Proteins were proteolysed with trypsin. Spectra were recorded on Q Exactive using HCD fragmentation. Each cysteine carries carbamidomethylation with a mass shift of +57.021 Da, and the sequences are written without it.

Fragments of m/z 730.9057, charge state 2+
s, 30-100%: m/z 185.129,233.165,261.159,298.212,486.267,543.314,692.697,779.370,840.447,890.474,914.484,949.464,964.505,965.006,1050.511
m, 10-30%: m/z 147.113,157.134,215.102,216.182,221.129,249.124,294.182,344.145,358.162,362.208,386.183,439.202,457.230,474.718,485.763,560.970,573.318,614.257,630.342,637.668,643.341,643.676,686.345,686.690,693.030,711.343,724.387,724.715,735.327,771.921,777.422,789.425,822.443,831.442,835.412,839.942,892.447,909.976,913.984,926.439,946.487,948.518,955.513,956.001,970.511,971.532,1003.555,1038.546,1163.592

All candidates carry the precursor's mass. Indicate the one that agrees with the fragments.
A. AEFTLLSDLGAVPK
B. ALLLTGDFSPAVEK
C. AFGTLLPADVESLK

Choose B, ALLLTGDFSPAVEK. Matches among the b and y ions: 1 for A, 10 for B and 3 for C.

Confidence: very high
Fragment assignments:
147.113  y1+
157.134  a2+
185.129  b2+
298.212  b3+
543.314  y5+
630.342  y6+
777.422  y7+
892.447  y8+
949.464  y9+
1050.511  y10+
1163.592  y11+